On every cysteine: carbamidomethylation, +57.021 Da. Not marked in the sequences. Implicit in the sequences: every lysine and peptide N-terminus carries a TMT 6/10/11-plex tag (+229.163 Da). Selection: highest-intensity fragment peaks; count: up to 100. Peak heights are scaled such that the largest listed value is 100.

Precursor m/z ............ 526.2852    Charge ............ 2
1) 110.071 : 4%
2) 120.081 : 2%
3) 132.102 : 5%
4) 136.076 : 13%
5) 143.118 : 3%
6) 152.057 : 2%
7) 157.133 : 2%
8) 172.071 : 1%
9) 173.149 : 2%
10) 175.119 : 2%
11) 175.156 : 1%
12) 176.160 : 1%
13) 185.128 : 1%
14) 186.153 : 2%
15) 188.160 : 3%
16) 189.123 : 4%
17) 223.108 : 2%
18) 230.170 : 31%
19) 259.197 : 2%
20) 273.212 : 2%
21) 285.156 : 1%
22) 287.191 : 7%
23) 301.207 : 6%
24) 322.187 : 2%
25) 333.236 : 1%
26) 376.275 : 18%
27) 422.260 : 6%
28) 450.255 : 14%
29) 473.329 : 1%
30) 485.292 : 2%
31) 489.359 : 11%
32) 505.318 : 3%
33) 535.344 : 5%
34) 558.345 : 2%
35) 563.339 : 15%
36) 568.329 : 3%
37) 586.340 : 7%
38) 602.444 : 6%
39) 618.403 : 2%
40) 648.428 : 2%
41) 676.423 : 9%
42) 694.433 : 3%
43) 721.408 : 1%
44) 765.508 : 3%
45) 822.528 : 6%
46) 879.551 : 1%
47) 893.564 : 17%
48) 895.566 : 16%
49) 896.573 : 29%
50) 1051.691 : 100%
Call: APSTYGGGL
Match confidence: medium, 80%
Neutral mass: 1050.556 Da
Fragment matches: 230.17 = intact tag | 136.08 = imm Y | 586.34 = b4+ | 301.21 = b1+ | 132.10 = y1+ | 189.12 = y2+ | 568.33 = b4-H2O+ | 273.21 = a1+ | 558.35 = a4+ | 485.29 = b3+ | 285.16 = y4-H2O+

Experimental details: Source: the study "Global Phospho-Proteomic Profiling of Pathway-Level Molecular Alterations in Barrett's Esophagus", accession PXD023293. The sample derives from Homo sapiens. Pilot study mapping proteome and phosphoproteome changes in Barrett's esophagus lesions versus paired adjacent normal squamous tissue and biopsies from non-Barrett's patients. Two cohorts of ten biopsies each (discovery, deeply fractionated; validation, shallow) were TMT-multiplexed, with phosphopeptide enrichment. Sample conditions: material: esophageal biopsy; multiplexed: Barrett's esophagus, paired adjacent normal and non-Barrett's control biopsies. Digestion was done with trypsin. Mass spectrometer used: Q Exactive HF-X. These are deconvoluted peaks, so an ion of higher charge, the precursor included, can appear at its 1+ m/z.